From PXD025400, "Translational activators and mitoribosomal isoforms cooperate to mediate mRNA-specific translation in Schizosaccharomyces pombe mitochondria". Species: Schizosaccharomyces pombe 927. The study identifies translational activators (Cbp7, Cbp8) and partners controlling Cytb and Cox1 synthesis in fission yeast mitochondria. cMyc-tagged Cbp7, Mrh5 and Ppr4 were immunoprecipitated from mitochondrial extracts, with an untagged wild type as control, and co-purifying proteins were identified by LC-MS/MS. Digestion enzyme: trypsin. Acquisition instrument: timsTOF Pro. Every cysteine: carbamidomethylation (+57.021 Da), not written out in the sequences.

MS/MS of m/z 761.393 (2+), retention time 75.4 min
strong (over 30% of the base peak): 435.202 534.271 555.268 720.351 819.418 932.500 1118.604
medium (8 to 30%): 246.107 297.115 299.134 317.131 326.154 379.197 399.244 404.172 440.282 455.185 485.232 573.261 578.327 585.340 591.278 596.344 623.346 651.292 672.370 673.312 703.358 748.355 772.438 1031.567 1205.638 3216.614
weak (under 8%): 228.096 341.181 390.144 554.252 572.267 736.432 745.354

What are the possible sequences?
SASASSVIVWVCGAK
Assignment confidence: 0.99
Other contenders: none in contention

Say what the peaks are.
228.10,b3-H2O
246.11,b3
299.13,b4-H2O
435.20,y4
534.27,y5
572.27,b7-H2O
703.36,b8
720.35,y6
819.42,y7
932.50,y8
1031.57,y9
1118.60,y10
1205.64,y11

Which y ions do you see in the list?
y4, y5, y6, y7, y8, y9, y10 and y11.